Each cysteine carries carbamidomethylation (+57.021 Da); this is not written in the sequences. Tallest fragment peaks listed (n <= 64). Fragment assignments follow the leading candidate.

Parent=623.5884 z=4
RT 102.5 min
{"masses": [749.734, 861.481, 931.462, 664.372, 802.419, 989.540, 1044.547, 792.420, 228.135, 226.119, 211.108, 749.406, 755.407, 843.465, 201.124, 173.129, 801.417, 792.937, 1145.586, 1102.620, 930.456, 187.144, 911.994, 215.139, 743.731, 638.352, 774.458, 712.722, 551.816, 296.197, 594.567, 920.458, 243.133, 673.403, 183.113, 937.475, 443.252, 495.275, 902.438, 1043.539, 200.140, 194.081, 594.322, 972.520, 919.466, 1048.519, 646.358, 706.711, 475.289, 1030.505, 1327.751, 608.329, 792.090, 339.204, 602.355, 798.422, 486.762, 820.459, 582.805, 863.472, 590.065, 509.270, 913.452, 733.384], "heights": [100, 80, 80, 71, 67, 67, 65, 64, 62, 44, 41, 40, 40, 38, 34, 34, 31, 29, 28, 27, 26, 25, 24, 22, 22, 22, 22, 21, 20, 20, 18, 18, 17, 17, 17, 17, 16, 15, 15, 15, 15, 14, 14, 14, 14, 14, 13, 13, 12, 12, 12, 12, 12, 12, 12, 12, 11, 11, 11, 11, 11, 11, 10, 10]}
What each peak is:
ion	m/z
y5	602.36
y6	673.40
y7	774.46
y8	861.48
y9	989.54
y9^2	495.28
y10	1102.62
y10^2	551.82
y12	1327.75
y12^2	664.37
y12^3	443.25
y15^2	792.94
y16^2	843.47
y17^2	911.99
y17^3	608.33
y20^3	712.72
y21^3	755.41
b2	228.14
b11^2	582.81
y9-NH3	972.52
y9-NH3^2	486.76
b2-NH3	211.11
a2	200.14
internal-LPQ	339.20
Likeliest peptide: VQQAELHTGSLPQIQSTALRGEK [secure]
Modified residues: none
Chemical formula: C106H179N33O36
Monoisotopic mass: 2490.3190 Da
Mass error: +2.2 ppm
Bond coverage: 12 of 22
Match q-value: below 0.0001
Observed mass: 2490.324 Da
Order not fixed by the main ion series: V1-Q2, A4-L6, G9-L11, P12-Q13, L19-K23

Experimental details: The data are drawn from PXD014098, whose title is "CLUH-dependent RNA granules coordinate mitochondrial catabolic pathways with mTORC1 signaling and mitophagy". Species: Mus musculus. Experimental condition: material: primary hepatocytes; genotype: liver-specific Cluh knockout. Digestion: trypsin. Spectra from Q Exactive, fragmentation method HCD.